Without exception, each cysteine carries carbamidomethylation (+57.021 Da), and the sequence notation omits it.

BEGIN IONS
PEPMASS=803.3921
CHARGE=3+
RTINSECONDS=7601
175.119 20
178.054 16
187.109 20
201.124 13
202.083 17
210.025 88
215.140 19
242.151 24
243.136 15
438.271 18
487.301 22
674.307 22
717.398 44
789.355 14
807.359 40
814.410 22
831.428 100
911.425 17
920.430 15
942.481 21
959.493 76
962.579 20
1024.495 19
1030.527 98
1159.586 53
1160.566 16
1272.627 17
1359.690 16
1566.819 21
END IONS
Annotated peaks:
175.119: y1+
487.301: y4+
717.398: y6+
831.428: y7+
959.493: y8+
1030.527: y9+
1159.586: y10+
1359.690: y12+
242.151: b2+
807.359: b7+
920.430: b8+
814.410: y7-NH3+
942.481: y8-NH3+
789.355: b7-H2O+
201.124: int(SL)
215.140: int(IE-CO)
243.136: int(IE)
ID: LQEDASYIESLEAQNTELQAR
Est. probability: 99%
Next best: none
Modifications: none
Molecular formula: C101H162N28O40
Bonds covered: 11 of 20
Protein match: Protein lava lamp (lva, Q8MSS1)
Protein's organism: Drosophila melanogaster
Order not shown by the fragments: L1-Q2, E3-Y7, S10-L11, T16-E17, L18-A20

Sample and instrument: Origin (species): Drosophila melanogaster. The sample: material: whole larvae lysate; extract: anti-Myc immunoprecipitation. Protease: trypsin. Analysis was carried out on Q Exactive.